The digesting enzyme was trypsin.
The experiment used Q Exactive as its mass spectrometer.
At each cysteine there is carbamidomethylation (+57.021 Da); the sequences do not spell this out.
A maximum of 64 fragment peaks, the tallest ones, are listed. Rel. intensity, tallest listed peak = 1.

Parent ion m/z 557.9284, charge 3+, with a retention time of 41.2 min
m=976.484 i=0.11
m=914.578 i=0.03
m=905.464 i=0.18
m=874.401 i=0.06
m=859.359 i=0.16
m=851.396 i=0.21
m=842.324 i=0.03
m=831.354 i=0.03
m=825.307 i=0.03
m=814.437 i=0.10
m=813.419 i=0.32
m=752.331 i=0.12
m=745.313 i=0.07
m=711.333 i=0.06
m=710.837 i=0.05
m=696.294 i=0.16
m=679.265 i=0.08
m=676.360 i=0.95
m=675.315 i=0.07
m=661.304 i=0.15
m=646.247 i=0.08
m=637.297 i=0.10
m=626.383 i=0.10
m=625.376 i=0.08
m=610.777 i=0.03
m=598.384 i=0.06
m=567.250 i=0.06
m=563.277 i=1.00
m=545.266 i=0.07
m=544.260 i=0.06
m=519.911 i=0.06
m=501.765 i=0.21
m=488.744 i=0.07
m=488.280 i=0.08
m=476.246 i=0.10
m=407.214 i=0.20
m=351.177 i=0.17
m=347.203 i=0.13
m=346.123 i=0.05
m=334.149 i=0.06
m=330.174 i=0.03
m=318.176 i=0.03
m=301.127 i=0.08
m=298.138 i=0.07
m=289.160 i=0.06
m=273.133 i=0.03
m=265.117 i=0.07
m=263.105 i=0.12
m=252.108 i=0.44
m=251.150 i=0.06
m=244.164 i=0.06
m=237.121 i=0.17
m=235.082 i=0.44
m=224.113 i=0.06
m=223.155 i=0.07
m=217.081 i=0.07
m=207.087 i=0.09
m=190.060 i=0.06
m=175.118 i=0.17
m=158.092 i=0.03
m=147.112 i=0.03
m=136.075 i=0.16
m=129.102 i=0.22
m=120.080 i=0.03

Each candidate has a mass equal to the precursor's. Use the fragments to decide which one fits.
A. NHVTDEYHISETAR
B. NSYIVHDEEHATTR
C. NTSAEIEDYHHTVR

The peptide is NHVTDEYHISETAR (A). The b and y ions that match come to 17 for A, 1 for B and 1 for C.

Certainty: 99%
Annotated peaks: 136.08 (imm. Y) | 158.09 (y1-NH3) | 175.12 (y1) | 217.08 (int. TD) | 223.16 (int. HI-CO) | 224.11 (a2) | 235.08 (b2-NH3) | 251.15 (int. HI) | 252.11 (b2) | 273.13 (int. YH-CO) | 301.13 (int. YH) | 330.17 (y3-NH3) | 334.15 (b3-NH3) | 346.12 (int. TDE) | 347.20 (y3) | 351.18 (b3) | 407.21 (y7^2) | 476.25 (y4) | 488.74 (y8^2) | 519.91 (y13^3) | 544.26 (y9-H2O^2) | 545.27 (y5-H2O) | 563.28 (y5) | 567.25 (b5) | 610.78 (y10^2) | 661.30 (y11^2) | 676.36 (y6) | 679.27 (b6-NH3) | 696.29 (b6) | 710.84 (y12^2) | 711.33 (y12^2+i) | 813.42 (y7) | 842.32 (b7-NH3) | 859.36 (b7) | 976.48 (y8)